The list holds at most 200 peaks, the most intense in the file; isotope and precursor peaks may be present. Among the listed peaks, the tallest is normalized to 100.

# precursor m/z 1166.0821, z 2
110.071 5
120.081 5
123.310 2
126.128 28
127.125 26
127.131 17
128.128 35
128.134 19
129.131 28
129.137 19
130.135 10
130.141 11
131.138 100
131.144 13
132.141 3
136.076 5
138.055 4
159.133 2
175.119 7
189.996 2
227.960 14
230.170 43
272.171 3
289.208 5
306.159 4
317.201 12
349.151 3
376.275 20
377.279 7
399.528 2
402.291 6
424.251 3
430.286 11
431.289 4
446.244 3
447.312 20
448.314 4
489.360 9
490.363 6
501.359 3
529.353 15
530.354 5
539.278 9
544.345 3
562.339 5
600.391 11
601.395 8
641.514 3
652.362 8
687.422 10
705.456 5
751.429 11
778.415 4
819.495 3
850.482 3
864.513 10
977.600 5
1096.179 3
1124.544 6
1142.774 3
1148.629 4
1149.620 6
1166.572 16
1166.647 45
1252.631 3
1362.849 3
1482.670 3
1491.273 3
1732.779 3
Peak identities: 126.13 (reporter ion) | 127.13 (reporter ion) | 127.13 (reporter ion) | 128.13 (reporter ion) | 128.13 (reporter ion) | 129.13 (reporter ion) | 129.14 (reporter ion) | 130.14 (reporter ion) | 130.14 (reporter ion) | 131.14 (reporter ion) | 131.14 (reporter ion) | 132.14 (reporter ion+i) | 136.08 (imm. Y) | 230.17 (whole tag) | 289.21 (a1) | 317.20 (b1) | 376.28 (y1) | 377.28 (y1+i) | 402.29 (a2) | 430.29 (b2) | 431.29 (b2+i) | 447.31 (y2) | 448.31 (y2+i) | 501.36 (a3) | 529.35 (b3) | 530.35 (b3+i) | 562.34 (y3) | 600.39 (b4) | 601.40 (b4+i) | 687.42 (b5) | 778.42 (y5) | 850.48 (b6) | 1124.54 (y9)
Potential peptides:
* [TMT6plex]-SIVASYNQDGGMTSEDAK[TMT6plex] (prob. 99%)
Precursor error: +1.3 ppm
Intensity explained: 70%
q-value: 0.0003
Protein match: Myosin-VIIa (ck, Q9V3Z6)
Protein's organism: Drosophila melanogaster

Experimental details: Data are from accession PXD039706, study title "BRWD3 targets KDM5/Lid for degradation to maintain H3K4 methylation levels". Organism: Drosophila melanogaster. Conditions of this sample: material: embryos; time: 18-24 h after egg laying; extract: anti-HA immunoprecipitation; mixed conditions: BRWD3-HA IP and Oregon-R control IP, 3 replicates each. Digested with trypsin. Instrument and fragmentation method: Orbitrap Fusion, HCD.